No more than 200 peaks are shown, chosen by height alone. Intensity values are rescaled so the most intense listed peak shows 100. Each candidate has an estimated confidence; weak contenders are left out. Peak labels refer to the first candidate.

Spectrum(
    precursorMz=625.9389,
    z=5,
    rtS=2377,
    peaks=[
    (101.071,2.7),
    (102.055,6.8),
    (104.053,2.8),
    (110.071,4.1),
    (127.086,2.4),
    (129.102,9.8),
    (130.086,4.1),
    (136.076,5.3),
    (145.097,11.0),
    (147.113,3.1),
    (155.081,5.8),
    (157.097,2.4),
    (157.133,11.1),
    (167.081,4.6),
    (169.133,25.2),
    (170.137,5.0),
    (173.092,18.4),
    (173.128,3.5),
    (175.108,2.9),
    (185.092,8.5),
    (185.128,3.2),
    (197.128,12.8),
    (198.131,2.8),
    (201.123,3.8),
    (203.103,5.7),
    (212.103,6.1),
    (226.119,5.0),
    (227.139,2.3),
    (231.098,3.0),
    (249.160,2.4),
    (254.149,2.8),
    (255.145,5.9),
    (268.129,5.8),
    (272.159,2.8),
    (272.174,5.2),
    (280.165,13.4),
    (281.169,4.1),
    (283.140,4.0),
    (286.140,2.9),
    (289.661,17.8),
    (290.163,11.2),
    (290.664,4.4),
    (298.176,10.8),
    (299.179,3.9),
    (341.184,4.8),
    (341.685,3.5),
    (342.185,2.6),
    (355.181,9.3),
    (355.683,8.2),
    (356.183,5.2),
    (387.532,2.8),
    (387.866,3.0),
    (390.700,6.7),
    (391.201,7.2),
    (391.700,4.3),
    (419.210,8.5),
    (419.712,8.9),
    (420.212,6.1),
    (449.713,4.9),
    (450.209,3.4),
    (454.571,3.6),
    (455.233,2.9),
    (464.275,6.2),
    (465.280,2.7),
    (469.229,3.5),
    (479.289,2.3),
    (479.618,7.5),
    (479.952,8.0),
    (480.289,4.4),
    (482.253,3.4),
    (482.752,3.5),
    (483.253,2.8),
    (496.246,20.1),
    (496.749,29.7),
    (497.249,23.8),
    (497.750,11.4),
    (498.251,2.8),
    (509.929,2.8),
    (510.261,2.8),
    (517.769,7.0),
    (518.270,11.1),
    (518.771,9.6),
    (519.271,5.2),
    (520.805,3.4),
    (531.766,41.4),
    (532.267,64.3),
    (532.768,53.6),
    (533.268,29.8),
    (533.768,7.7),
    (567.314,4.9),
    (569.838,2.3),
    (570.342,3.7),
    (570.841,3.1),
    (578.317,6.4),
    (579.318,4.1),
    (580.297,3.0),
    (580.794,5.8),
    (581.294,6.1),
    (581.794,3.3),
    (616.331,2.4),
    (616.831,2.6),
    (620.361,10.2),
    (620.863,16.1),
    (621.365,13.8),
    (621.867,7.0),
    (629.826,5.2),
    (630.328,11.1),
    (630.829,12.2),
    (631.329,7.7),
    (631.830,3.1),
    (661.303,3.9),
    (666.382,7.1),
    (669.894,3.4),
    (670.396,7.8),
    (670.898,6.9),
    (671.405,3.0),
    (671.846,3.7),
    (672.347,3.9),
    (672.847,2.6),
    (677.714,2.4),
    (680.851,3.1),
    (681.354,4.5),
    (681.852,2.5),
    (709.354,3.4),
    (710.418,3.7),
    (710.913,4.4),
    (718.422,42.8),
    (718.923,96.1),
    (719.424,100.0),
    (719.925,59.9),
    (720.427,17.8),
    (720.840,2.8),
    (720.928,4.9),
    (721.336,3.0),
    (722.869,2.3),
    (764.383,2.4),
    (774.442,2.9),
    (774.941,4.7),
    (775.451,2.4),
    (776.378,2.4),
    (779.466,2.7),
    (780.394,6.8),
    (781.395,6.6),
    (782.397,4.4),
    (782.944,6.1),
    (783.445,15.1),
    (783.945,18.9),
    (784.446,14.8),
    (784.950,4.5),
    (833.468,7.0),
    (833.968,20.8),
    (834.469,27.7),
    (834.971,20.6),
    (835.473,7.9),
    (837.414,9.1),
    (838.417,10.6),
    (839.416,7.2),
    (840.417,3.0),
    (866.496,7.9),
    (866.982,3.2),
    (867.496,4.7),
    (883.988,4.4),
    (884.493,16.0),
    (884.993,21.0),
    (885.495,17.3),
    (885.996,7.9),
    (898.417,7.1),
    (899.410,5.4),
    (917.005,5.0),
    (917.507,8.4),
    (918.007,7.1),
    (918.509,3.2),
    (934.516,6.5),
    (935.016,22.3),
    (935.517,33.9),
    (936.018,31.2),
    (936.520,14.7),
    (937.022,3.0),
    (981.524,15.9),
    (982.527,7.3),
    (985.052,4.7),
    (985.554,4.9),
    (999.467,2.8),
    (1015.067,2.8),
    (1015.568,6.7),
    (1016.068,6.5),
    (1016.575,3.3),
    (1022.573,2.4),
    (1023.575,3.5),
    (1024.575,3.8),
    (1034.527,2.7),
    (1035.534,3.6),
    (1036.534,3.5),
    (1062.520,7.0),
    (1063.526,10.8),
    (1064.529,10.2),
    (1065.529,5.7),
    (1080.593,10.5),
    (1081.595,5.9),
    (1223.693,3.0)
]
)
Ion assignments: 718.422 y12(2+), 531.766 b11(2+), 496.246 b10(2+), 289.661 b5(2+), 280.165 int. PVT-H2O, 290.163 b5(2+) iso1, 298.176 int. PVT, 620.361 y10(2+), 355.181 b6(2+), 837.414 b8, 419.712 b8(2+) iso1, 419.210 b8(2+), 355.683 b6(2+) iso1, 833.468 y14(2+), 1062.520 b11, 102.055 E immonium, 780.394 b7, 390.700 b7(2+), 781.395 b7 iso1, 934.516 y16(2+), 578.317 b5, 464.275 b4, 212.103 int. GPG, 420.212 b8(2+) iso2, 782.944 y13(2+), 255.145 y2-NH3, 272.174 y2, 629.826 b13(2+), 356.183 b6(2+) iso2, 226.119 int. AGP, 883.988 y15(2+), 782.397 b7 iso2, 290.664 b5(2+) iso2, 110.071 H immonium, 281.169 int. PVT-H2O iso1, 579.318 b5 iso1, 283.140 int. AGPG, 299.179 int. PVT iso1, 1035.534 b21-NH3(2+), 1023.575 y18-H2O(2+), 669.894 y11(2+), 709.354 b6, 580.297 b12(2+), 104.053 M immonium, 1034.527 a11, 465.280 b4 iso1, 101.071 Q immonium, 1022.573 y8-NH3, 569.838 y9(2+), 479.289 y12(3+)
Plausible peptides: {"VRAHNMAGPGAPVTTTEPVTVQEILQRPR": "confident, 99%"}
Formula: C134H225N43O41S | Monoisotopic mass: 3124.6564 Da | Error: +0.6 ppm | Intensity explained: 21% | Protein: Myosin-binding protein C, cardiac-type (MYBPC3, Q14896) | Protein positions: 944-972

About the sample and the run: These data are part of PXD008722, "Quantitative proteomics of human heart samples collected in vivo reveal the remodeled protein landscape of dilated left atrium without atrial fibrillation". The sample derives from Homo sapiens. Sample details: material: right atrium biopsy; clinical group: mitral valve regurgitation; fraction: 5. Protease used: trypsin. Fragmentation: HCD; instrument: Q Exactive.